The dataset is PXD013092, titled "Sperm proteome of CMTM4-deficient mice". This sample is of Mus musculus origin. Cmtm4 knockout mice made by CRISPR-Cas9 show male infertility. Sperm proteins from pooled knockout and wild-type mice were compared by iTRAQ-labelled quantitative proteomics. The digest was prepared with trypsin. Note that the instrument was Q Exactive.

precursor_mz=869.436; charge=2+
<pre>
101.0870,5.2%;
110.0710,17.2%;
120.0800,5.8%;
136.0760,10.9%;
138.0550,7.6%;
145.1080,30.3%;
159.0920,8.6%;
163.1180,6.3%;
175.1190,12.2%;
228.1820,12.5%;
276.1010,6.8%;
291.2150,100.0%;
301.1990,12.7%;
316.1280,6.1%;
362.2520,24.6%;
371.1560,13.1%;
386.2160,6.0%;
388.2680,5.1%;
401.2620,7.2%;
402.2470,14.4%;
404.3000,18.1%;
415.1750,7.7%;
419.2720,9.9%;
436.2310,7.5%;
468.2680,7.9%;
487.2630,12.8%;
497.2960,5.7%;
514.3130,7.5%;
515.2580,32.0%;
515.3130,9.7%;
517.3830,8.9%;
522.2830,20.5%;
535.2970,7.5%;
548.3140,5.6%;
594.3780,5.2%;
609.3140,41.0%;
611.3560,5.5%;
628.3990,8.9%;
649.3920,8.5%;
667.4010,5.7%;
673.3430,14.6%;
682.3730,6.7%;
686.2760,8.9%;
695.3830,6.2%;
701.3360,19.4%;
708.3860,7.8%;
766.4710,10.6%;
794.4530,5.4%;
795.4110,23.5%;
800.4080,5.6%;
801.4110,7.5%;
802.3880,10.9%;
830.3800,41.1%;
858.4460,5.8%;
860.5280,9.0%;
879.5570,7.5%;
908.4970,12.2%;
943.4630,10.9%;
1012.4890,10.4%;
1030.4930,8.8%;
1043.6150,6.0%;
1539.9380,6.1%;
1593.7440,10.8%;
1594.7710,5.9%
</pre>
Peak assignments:
* 145.1080 = cleaved tag
* 159.0920 = Imm-W
* 291.2150 = y1
* 301.1990 = a2
* 316.1280 = internal-EW
* 362.2520 = y2
* 386.2160 = b3
* 487.2630 = a4
* 515.2580 = b4
* 522.2830 = y3
* 609.3140 = y4
* 673.3430 = a5
* 701.3360 = b5
* 708.3860 = y5
* 795.4110 = y6
* 802.3880 = a6
* 830.3800 = b6
* 908.4970 = y7
* 943.4630 = b7
* 1012.4890 = b8-H2O
* 1030.4930 = b8
Ranked matches:
#1 (+144.10)-PSGEWEISVSC(+57.02)AK(+144.10) (confidence 99%)
Precursor neutral mass: 1736.857 Da
Residues whose order the peaks leave open: P1-G3